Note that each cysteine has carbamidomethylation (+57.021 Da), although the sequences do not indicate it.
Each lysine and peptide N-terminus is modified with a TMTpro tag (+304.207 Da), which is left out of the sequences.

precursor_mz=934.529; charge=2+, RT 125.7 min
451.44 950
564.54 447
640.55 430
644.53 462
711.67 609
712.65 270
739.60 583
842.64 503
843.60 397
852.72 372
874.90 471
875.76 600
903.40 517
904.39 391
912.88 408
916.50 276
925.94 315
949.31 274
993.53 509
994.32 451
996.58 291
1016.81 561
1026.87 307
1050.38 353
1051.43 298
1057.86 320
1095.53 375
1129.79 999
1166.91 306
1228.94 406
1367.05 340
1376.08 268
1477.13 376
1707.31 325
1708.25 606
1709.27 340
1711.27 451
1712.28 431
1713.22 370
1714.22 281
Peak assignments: {"y9": 1016.81, "y10 +L": 1129.79, "y11 +V": 1228.94, "y12 +F": 1376.08, "y13 +T": 1477.13, "b3 +STF": 640.55, "b4 +V": 739.60, "b5 +L": 852.72, "b8 +SNL": 1166.91, "b10 +AE": 1367.05, "p-H2O++": 925.94}
Plausible peptides:
1. STFVLSNLAEVVER (prob. 99%)
Modified residues: only the fixed ones | Monoisotopic mass: 1867.0376 Da | Matched intensity: 29% | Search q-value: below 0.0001 | Protein: F-box only protein 22 (FBXO22, Q8NEZ5) | Location: 19-32 | Species: Homo sapiens | Order taken from the database: S6-L8, A9-E10, V11-R14

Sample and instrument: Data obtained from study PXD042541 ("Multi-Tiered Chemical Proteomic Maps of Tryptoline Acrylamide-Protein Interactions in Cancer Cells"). Taxon: Homo sapiens. Sample details: strain: Ramos; material: cells. Protease used: trypsin. Fragmentation was carried out by CID. MS2 resolution: low (0.5 m/z tolerance).